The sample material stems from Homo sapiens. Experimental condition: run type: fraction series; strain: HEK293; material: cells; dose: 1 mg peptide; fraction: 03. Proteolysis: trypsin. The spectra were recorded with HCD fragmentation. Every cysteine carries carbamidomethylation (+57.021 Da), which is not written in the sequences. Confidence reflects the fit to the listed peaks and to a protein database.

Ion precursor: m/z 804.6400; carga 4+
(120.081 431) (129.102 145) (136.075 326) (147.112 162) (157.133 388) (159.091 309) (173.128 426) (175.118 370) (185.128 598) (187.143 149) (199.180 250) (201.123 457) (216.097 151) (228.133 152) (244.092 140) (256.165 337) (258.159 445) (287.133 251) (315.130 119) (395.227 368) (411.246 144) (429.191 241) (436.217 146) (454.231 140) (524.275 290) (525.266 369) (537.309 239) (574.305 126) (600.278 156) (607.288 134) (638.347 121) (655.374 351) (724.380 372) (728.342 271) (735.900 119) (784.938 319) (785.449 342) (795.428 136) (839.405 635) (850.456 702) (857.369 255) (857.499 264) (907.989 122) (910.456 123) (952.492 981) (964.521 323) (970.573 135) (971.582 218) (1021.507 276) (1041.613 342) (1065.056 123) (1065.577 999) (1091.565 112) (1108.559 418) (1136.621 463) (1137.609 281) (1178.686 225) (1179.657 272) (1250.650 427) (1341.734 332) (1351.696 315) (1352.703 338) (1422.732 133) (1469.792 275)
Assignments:
m/z 136.075: imm(Y)
m/z 159.091: imm(W)
m/z 175.118: y1
m/z 258.159: a2
m/z 315.130: int(NEA)
m/z 411.246: y3
m/z 574.305: y4
m/z 600.278: b5
m/z 728.342: b6
m/z 784.938: y13^2
m/z 850.456: y14^2
m/z 857.369: b7
m/z 857.499: y7
m/z 970.573: y8
m/z 971.582: y8 13C
m/z 1041.613: y9
m/z 1065.056: y18^2
m/z 1108.559: y19^2
m/z 1178.686: y10
m/z 1341.734: y11
m/z 1469.792: y12
Peptide matches:
1. WVNEAQEAASSDNIMVQYHALGLLYHVR at M+1, tentative, 55%
2. WVNEAQEAASSDN[+0.9840]IMVQYHALGLLYHVR, doubtful, 20%
3. WVNEAQ[+0.9840]EAASSDNIMVQYHALGLLYHVR, doubtful, 10%
Protein match: Coatomer subunit gamma-1 (COPG1, Q9Y678)
Taxon: Homo sapiens
Neutral mass: 3214.531 Da (M+1 peak)